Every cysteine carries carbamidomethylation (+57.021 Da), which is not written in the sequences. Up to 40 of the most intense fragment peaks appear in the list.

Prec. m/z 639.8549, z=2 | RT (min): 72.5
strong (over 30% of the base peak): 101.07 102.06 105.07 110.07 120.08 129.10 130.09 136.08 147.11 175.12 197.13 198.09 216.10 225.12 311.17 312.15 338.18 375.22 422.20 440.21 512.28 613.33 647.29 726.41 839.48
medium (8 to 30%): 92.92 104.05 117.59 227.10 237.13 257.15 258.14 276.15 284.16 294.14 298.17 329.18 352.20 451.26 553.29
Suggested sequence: [Gln->pyro-Glu]-QLSQILTHVEK (prob. 0.99)
Modifications: cyclisation to pyroglutamate on the N-terminus
Formula: C57H95N15O18
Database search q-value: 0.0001
Protein: Aspartyl/glutamyl-tRNA(Asn/Gln) amidotransferase subunit C (gatC, A0A0K2GFV1)
Protein positions: 30-40
Order not fixed by the main ion series: Q1-L2
Matched peaks: 101.07 (Imm-Q) | 102.06 (Imm-E) | 110.07 (Imm-H) | 129.10 (y1-H2O) | 130.09 (y1-NH3) | 147.11 (y1) | 197.13 (a2) | 198.09 (int. SQ-H2O) | 216.10 (int. SQ) | 225.12 (b2) | 237.13 (int. HV) | 258.14 (y2-H2O) | 276.15 (y2) | 284.16 (a3) | 294.14 (b3-H2O) | 311.17 (int. LSQ-H2O) | 312.15 (b3) | 329.18 (int. LSQ) | 338.18 (int. THV) | 352.20 (int. LTH) | 375.22 (y3) | 422.20 (b4-H2O) | 440.21 (b4) | 512.28 (y4) | 553.29 (b5) | 613.33 (y5) | 726.41 (y6)

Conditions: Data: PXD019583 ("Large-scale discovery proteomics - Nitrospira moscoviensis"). The sample under study is from Nitrospira moscoviensis. Experimental condition: run type: fraction series; strain: M-1; genome: NZ_CP011801.1; material: cells; medium: NOB mineral salts medium with nitrite; setting: membrane bioreactor, steady state; extract: soluble protein fraction, high pH reversed-phase fractionated; fraction: high pH fraction 4. The peptides come from proteins digested with trypsin. Spectra were acquired on Q Exactive.